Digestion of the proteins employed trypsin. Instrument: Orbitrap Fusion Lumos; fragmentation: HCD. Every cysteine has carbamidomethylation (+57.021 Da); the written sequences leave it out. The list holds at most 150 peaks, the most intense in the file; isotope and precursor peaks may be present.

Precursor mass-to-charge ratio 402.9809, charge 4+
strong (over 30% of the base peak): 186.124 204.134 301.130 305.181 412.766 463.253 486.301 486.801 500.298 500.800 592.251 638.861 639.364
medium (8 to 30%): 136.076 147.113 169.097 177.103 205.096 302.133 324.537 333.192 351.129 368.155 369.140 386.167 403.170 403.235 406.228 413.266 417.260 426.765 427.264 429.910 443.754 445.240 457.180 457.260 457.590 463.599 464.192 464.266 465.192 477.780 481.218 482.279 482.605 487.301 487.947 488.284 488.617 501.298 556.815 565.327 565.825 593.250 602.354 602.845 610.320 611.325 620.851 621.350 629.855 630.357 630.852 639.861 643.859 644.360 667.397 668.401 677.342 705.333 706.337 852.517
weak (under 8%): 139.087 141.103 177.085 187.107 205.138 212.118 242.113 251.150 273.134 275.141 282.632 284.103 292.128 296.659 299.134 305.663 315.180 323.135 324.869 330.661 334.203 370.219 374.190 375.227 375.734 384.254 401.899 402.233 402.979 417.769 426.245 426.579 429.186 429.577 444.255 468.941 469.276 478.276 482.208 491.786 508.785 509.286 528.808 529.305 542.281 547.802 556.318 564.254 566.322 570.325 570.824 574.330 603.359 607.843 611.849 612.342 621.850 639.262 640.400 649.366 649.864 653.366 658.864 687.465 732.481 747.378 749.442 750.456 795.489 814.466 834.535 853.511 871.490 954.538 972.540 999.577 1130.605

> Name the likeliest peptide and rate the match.
FGKFIRIHFGTTGK
Assignment confidence: 99%

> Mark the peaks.
147.11 (y1); 177.10 (a2); 186.12 (y2-18); 187.11 (y2-17); 204.13 (y2); 205.10 (b2); 205.14 (y2 isotope); 251.15 (int(IH)); 296.66 (y6-18^2+); 305.18 (y3); 305.66 (y6^2+); 315.18 (b3-18); 333.19 (b3); 374.19 (y7^2+); 375.23 (b6^2+); 402.98 (prec^4+); 406.23 (y4); 417.26 (int(FIR)); 426.25 (y11^3+); 426.58 (y11^3+ isotope); 445.24 (y5-18); 463.25 (y5); 468.94 (y12^3+); 469.28 (y12^3+ isotope); 487.95 (y13^3+); 488.28 (y13^3+ isotope); 488.62 (y13^3+ 2nd isotope); 491.79 (b8-17^2+); 500.30 (b8^2+); 500.80 (b8^2+ isotope); 501.30 (b8^2+ 2nd isotope); 508.79 (y9^2+); 509.29 (y9^2+ isotope); 556.32 (y10-18^2+); 556.82 (y10-17^2+); 565.33 (y10^2+); 565.83 (y10^2+ isotope); 566.32 (y10^2+ 2nd isotope); 610.32 (y6); 611.33 (y6 isotope); 629.86 (y11-18^2+); 630.36 (y11-18^2+ isotope); 638.86 (y11^2+); 639.36 (y11^2+ isotope); 639.86 (y11^2+ 2nd isotope); 643.86 (b11-18^2+); 644.36 (b11-17^2+); 747.38 (y7); 749.44 (b6); 999.58 (b8)

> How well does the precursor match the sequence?
By calculation the m/z is 402.9807, which means an error of +0.5 ppm.

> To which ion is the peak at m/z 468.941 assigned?
The signal at m/z 468.941 is annotated y12^3+: the last 12 residues (KFIRIHFGTTGK), charge 3+.

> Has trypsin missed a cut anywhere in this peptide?
Number missed: 2, directly after K3 and R6.

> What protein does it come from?
Myosin-2 (Myh2, G3UW82), residues 247 to 260 (shared; other genes: 3).